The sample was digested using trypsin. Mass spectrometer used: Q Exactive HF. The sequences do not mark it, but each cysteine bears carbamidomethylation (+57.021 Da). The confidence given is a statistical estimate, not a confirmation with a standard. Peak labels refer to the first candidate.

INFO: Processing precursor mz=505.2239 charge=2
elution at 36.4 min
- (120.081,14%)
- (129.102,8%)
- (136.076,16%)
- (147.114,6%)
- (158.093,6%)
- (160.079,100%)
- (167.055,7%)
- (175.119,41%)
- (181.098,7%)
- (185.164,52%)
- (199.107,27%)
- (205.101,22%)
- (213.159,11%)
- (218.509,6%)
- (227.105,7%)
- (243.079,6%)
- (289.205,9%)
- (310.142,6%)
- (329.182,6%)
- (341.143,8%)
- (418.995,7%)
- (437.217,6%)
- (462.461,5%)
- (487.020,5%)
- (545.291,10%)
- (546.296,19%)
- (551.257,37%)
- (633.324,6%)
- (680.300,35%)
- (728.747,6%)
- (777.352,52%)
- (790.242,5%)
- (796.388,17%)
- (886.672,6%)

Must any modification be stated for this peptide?
No modification to report.

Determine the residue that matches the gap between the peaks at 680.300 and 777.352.
The residue mass of proline (P) is 97.053, which matches the gap of 97.052.

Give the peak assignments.
* 175.119 = y_1 +R
* 437.217 = y_3 +FD
* 551.257 = y_4 +N
* 680.300 = y_5 +E
* 777.352 = y_6 +P
* 158.093 = y_1-NH3
* 205.101 = a_2
* 341.143 = int PEN
* 120.081 = Imm-F

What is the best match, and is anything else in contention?
1. MTPENFDR	firm, 99%

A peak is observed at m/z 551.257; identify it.
The m/z 551.257 peak is y_4, meaning the last 4 residues (NFDR), charge 1+.

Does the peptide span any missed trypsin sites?
No site was missed.

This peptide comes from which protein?
MIF4G domain-containing protein (KXV57_001192, A0A9P8NMX2), residues 1115 to 1122.